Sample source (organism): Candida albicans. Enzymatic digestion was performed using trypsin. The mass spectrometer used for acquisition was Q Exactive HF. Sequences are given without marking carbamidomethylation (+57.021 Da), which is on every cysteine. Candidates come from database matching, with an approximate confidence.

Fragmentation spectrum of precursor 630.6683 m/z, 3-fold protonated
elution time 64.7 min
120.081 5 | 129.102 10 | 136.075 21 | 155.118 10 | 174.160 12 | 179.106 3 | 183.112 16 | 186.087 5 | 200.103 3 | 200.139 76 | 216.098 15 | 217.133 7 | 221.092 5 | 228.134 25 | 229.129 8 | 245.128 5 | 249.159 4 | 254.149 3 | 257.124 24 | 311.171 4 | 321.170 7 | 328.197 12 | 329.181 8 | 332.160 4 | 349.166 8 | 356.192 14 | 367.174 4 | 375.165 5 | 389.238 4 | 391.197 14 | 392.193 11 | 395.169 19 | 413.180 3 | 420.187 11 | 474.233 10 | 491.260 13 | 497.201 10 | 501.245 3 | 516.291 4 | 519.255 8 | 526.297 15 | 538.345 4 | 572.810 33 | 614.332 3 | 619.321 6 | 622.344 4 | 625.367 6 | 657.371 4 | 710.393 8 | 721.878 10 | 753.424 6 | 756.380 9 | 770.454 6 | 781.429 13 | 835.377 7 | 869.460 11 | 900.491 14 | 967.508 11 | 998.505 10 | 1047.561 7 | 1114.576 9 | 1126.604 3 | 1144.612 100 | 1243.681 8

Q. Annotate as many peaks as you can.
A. y9 = 1144.612; a2 = 200.139; y9²⁺ = 572.810; b2 = 228.134; internal-GAGA = 257.124; Imm-Y = 136.075; y4 = 526.297; b3 = 391.197; y7 = 900.491; a5 = 491.260; internal-PFF = 392.193; y1-H2O = 129.102; internal-PFFQVH = 756.380; b5 = 519.255; y10 = 1243.681; internal-PF-CO = 217.133; y8 = 1047.561; y6 = 753.424; internal-PFFQV = 619.321; y5 = 625.367; internal-PF = 245.128; internal-GAG = 186.087; internal-YG = 221.092; Imm-F = 120.081; y10²⁺ = 622.344; y3 = 389.238; b5-H2O = 501.245; y9-H2O = 1126.604; internal-AGA = 200.103

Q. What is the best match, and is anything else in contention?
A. NLYGAGAVPFFQVHLEK (99%)

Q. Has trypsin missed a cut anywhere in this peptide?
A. Missed cleavages: none.

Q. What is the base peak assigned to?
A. The signal at m/z 1144.612 corresponds to y9, namely the last 9 residues (PFFQVHLEK), charge 1+.

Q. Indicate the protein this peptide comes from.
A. Yeast-form wall Protein 1 (YWP1, Q59Y31), residues 94 to 110.

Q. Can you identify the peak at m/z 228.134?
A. m/z 228.134: b2, the first 2 residues (NL), charge 1+.